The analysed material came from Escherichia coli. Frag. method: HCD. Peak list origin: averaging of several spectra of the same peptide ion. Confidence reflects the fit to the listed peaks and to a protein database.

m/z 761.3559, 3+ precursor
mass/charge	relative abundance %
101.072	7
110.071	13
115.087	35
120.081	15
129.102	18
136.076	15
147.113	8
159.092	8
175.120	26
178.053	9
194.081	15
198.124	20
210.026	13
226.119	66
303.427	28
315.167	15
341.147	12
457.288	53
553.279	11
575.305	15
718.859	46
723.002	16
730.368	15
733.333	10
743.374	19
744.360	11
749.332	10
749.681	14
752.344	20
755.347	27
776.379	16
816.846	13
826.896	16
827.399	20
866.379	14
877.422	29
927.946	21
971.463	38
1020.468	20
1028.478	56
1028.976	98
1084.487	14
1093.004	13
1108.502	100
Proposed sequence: PQN[Deamidated]STTTDTGETPRIEGFSSR
Match probability: 99%
PTMs: deamidation on N3
Formula: C93H148N28O39
Bond coverage: 11 of 20
Residues whose order the peaks leave open: T9-E11, T12-E16, G17-S20
Fragment matches: {"immonium Q": 101.07, "immonium F": 120.08, "y1": 175.12, "a2": 198.12, "b2": 226.12, "b3": 341.15, "y5": 553.28, "y10++": 575.31, "y13++": 718.86, "parent-H2O+++": 755.35, "y14++": 776.38, "y15++": 826.90, "y15++ iso1": 827.40, "y16++": 877.42, "y17++": 927.95, "y18++": 971.46, "y19-NH3++": 1020.47, "y19++": 1028.98, "y20-NH3++": 1084.49, "y20++": 1093.00}